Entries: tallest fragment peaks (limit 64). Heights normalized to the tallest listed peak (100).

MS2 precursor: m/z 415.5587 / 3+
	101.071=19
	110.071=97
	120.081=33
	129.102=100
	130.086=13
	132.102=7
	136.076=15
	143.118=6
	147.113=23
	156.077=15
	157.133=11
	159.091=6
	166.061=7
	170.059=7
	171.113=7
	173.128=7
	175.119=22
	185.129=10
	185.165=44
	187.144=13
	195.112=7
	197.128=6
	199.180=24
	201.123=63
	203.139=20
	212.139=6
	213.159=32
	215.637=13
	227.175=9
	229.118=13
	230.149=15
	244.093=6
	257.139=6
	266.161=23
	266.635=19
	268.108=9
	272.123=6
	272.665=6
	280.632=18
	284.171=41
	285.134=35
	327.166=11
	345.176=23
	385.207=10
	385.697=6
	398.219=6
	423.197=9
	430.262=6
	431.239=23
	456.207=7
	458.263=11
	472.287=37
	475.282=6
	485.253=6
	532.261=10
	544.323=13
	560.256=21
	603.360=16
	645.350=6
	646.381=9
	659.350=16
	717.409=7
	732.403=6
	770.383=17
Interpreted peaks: y1 +K 147.113 | y2 +H 284.171 | y3 +F 431.239 | y4 +L 544.323 | y4^2 272.665 | y5 +D 659.350 | b2 +TK 230.149 | b3 +D 345.176 | b4 +I 458.263 | y1-18 129.102 | y1-17 130.086 | y2-18 266.161 | y6-17 770.383 | y6-18^2 385.207 | y6-17^2 385.697 | b2-18 212.139 | b3-18 327.166 | a4 430.262 | LFH internal 398.219 | Imm-Q 101.071 | Imm-H 110.071 | Imm-F 120.081
Proposed sequence: TKDIQDLFHK
Reliability: firm
Calculated mass: 1243.6561 Da | Precursor mass error: -1.5 ppm | Protein: LD40489p (SF2, Q9V3W7) | Position in protein: 20-29

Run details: Sample origin: Drosophila melanogaster. Digested with trypsin. The spectra come from Q Exactive, and fragmentation was by HCD.